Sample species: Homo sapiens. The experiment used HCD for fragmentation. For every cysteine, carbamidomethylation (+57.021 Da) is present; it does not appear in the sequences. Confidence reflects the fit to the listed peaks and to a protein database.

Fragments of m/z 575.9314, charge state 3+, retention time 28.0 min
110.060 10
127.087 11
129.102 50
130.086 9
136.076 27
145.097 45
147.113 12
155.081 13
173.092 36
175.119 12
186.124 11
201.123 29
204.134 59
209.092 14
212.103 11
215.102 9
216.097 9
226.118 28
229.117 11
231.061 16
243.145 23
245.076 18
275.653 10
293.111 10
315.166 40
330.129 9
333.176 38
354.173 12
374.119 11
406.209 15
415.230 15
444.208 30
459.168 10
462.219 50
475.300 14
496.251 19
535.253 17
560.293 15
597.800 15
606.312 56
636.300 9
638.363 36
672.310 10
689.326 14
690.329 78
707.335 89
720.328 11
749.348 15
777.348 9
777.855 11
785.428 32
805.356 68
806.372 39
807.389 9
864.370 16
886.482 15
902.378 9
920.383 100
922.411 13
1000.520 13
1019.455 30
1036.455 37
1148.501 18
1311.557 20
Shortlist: {"ATNKYEVDDIDEEGK": "99%"}
Chemical formula: C72H112N18O31; Monoisotopic mass: 1724.7741 Da; Mass error: -1.0 ppm; Protein: SAGA-associated factor 29 (SGF29, Q96ES7); Location: 186-200; Taxon: Homo sapiens; Order not fixed by the main ion series: A1-T2, I10-D11
Peak assignments:
y1-H2O: 129.102
y1-NH3: 130.086
Y immonium: 136.076
a2: 145.097
y1: 147.113
b2-H2O: 155.081
b2: 173.092
y2-H2O: 186.124
internal EV-CO: 201.123
y2: 204.134
internal VD: 215.102
internal TN: 216.097
internal EV: 229.117
internal DD: 231.061
internal NK: 243.145
internal DE: 245.076
internal YE: 293.111
y3-H2O: 315.166
internal VDD: 330.129
y3: 333.176
b6 2+: 354.173
internal DEE: 374.119
internal NKY: 406.209
b4: 415.230
y4-H2O: 444.208
internal EVDD: 459.168
y4: 462.219
internal NKYE: 535.253
b6-H2O: 689.326
y6: 690.329
b6: 707.335
y12 2+: 720.328
y13 2+: 777.348
y13 2+ isotope: 777.855
y7: 805.356
y8-H2O: 902.378
y8: 920.383
y9: 1019.455
b9: 1036.455
y10: 1148.501
y11: 1311.557